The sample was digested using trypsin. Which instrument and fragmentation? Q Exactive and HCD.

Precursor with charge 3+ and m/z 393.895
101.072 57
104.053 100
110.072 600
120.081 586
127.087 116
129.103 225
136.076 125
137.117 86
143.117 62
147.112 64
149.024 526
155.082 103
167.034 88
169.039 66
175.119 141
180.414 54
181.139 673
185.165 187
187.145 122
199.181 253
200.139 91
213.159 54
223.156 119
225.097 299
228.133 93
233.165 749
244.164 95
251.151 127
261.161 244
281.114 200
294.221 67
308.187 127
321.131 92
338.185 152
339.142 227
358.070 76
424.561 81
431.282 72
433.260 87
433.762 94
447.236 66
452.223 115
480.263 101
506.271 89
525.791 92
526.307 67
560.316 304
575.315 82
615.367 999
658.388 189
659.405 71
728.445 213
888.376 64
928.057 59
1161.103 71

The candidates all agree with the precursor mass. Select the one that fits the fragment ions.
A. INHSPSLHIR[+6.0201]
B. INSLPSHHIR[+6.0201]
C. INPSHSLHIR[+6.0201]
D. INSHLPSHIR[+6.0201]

D, namely INSHLPSHIR[+6.0201]. Counting the matched b and y ions gives 6 for A, 5 for B, 4 for C and 9 for D.

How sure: almost certain, 99%
Peak assignments: {"imm H": 110.072, "y1": 181.139, "a2": 200.139, "b2": 228.133, "y4-NH3++": 251.151, "y2": 294.221, "y5++": 308.187, "internal NSH-H2O": 321.131, "internal NSH": 339.142, "y3": 431.282, "y7++": 433.260, "y7++ iso1": 433.762, "b4": 452.223, "y5": 615.367, "y6": 728.445}